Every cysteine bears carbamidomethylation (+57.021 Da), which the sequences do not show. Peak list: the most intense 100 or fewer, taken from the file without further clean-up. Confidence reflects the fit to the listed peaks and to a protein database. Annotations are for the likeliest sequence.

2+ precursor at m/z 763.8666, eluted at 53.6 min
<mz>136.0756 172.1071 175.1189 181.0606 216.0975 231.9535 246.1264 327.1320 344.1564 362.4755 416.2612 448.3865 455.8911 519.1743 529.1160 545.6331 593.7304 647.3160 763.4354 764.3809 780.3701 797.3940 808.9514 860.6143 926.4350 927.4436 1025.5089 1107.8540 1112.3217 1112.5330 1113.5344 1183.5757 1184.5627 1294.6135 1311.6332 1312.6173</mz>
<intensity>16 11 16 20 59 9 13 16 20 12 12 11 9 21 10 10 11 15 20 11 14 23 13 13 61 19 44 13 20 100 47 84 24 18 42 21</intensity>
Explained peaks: [(1112.5330, "y8"), (1183.5757, "y9"), (926.4350, "y6"), (216.0975, "b2"), (1113.5344, "y8 iso1"), (1025.5089, "y7"), (1311.6332, "y10"), (797.3940, "y5"), (344.1564, "b3"), (927.4436, "y6 iso1"), (1294.6135, "y10-NH3"), (175.1189, "y1"), (136.0756, "imm Y"), (327.1320, "b3-NH3"), (647.3160, "y10-H2O++"), (780.3701, "y5-NH3"), (416.2612, "y3")]
Top candidate: SQQASVEW[Dioxidation]YIQR (90%)
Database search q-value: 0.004 | From protein: Semaphorin-3D (Sema3d, Q8BH34) | Position in protein: 617-628 | Stretches of unproven order: S1-Q2, W8-Y9, I10-Q11

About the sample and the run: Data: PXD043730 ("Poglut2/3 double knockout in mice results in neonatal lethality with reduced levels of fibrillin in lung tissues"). In terms of species, the sample is from Mus musculus. The digest was prepared with trypsin. Fragment spectra were generated by HCD and measured on Q Exactive.